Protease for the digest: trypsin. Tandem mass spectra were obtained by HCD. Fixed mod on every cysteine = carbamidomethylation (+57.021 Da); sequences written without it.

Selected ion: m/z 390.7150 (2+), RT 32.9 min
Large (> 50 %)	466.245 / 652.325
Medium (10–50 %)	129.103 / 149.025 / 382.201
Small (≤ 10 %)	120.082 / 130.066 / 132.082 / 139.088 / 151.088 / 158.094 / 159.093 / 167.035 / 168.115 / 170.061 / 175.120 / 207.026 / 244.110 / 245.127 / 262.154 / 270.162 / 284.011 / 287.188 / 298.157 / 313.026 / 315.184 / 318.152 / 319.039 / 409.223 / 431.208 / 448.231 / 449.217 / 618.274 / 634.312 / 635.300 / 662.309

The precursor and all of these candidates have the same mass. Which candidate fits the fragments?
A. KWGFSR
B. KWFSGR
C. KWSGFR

Answer: A
How many b and y ions does each candidate match? 6 for A, 4 for B and 4 for C.

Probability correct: 99%
Peak identities: 175.120 -> y1 +R | 262.154 -> y2 +S | 409.223 -> y3 +F | 466.245 -> y4 +G | 652.325 -> y5 +W | 315.184 -> b2 +KW | 158.094 -> y1-NH3 | 245.127 -> y2-NH3 | 448.231 -> y4-H2O | 449.217 -> y4-NH3 | 634.312 -> y5-H2O | 635.300 -> y5-NH3 | 318.152 -> y5-NH3^2+ | 298.157 -> b2-NH3 | 287.188 -> a2 | 382.201 -> prec-NH3^2+ | 244.110 -> internal WG | 120.082 -> imm(F) | 159.093 -> imm(W)